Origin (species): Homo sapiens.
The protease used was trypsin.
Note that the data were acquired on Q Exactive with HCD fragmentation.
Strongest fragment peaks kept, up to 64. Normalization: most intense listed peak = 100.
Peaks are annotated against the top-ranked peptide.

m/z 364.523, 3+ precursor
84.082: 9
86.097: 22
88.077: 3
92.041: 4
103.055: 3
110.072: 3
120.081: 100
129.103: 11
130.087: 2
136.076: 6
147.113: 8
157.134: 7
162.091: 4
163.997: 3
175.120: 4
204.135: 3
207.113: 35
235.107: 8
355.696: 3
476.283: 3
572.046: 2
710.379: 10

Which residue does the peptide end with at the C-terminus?
The residue is lysine (K).

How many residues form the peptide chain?
It has 9 residues.

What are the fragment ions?
147.113 -> y1+ | 476.283 -> y4+ | 710.379 -> y6+ | 355.696 -> y6++ | 235.107 -> b2+ | 129.103 -> y1-H2O+ | 130.087 -> y1-NH3+ | 207.113 -> a2+ | 84.082 -> immonium K-NH3 | 120.081 -> immonium F

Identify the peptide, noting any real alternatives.
1. FSFSFSNKK | confident

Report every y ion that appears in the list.
y1, y4 and y6.

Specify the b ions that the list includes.
b2.

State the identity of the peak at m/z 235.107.
m/z 235.107 is identified as b2+, representing the first 2 residues (FS), charge 1+.